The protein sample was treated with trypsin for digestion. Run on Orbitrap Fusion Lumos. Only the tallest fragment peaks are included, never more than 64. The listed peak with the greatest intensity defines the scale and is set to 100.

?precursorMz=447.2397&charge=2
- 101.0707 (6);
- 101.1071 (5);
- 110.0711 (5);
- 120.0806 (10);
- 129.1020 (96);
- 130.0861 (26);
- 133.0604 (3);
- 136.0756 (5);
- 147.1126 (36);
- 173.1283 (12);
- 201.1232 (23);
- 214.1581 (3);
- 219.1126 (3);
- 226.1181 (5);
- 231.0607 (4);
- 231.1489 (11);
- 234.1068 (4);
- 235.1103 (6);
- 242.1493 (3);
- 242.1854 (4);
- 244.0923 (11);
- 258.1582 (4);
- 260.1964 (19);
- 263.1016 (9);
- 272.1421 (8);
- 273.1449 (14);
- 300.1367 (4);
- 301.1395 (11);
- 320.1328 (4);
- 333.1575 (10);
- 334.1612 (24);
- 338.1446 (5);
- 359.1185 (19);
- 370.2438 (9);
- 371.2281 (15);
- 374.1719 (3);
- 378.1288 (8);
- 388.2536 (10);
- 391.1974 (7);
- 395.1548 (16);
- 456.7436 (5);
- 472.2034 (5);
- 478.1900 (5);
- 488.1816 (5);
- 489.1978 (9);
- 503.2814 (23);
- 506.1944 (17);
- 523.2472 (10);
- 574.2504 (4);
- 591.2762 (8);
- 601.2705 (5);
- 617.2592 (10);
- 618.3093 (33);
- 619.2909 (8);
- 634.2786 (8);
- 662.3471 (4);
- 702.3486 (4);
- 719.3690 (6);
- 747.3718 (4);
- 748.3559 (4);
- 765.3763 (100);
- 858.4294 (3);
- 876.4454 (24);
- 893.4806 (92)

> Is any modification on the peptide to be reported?
Modifications to report: none.

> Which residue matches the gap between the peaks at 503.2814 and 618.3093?
Difference 115.0279, in line with aspartate (D) (residue mass 115.0269).

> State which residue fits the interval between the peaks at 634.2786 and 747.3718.
With a residue mass of 113.0841, leucine or isoleucine (L/I) matches the gap of 113.0932.

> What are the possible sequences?
KFDDQLK
Estimated confidence: 99%
Next best: none in contention

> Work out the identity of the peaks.
765.38 -> y(6), 129.10 -> y(1)-18, 147.11 -> y(1), 618.31 -> y(5), 130.09 -> y(1)-17, 503.28 -> y(4), 359.12 -> internal DDQ, 260.20 -> y(2), 371.23 -> y(3)-17, 617.26 -> b(5)-17, 120.08 -> imm. F, 388.25 -> y(3), 489.20 -> b(4)-17, 370.24 -> y(3)-18, 634.28 -> b(5), 378.13 -> internal FDD, 391.20 -> b(3), 719.37 -> a(6), 101.07 -> imm. Q, 101.11 -> a(1), 472.20 -> internal DDQL, 258.16 -> b(2)-18, 747.37 -> b(6), 242.19 -> y(2)-18, 748.36 -> y(6)-17, 374.17 -> b(3)-17

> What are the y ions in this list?
y1, y2, y3, y4, y5 and y6.